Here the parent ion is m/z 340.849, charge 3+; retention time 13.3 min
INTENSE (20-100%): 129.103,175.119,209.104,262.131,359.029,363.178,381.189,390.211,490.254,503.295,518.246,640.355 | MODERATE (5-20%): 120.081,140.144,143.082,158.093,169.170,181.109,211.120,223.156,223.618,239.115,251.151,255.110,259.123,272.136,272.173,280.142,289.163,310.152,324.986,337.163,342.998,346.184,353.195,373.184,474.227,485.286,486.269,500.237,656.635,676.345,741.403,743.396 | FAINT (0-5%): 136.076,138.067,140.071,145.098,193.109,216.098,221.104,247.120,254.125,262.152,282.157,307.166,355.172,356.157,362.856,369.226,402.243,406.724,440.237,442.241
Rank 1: HAATHITNR, probability 99%
Molecular formula: C42H69N17O13 | Theoretical neutral mass: 1019.5261 Da | Intensity explained: 70% | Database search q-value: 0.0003 | Neutral mass: 1019.525 Da | Residues whose order the peaks leave open: none
Identified fragments: 390.211 y(3) | 503.295 y(4) | 490.254 a(5) | 640.355 y(5) | 175.119 y(1) | 209.104 b(2) | 363.178 b(4)-H2O | 518.246 b(5) | 381.189 b(4) | 262.131 b(3)-H2O | 181.109 a(2) | 280.142 b(3) | 373.184 y(3)-NH3 | 272.136 y(2)-NH3 | 158.093 y(1)-NH3 | 741.403 y(6) | 289.163 y(2) | 485.286 y(4)-H2O | 143.082 int AA | 223.156 int HI-CO | 353.195 a(4) | 239.115 int TH | 211.120 int TH-CO | 500.237 b(5)-H2O | 486.269 y(4)-NH3 | 310.152 int ATH | 251.151 int HI | 307.166 b(6)-H2O²⁺ | 216.098 int TN | 221.104 int TH-H2O | 406.724 y(7)²⁺ | 442.241 y(8)²⁺

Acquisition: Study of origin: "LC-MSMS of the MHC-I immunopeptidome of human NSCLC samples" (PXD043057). This one is from Homo sapiens. Sample details: material: lung tumor tissue; clinical group: non-small cell lung carcinoma; extract: MHC class I immunoprecipitation (W6/32), eluted peptides. Digestion enzyme: none used. Analysis was carried out on orbitrap.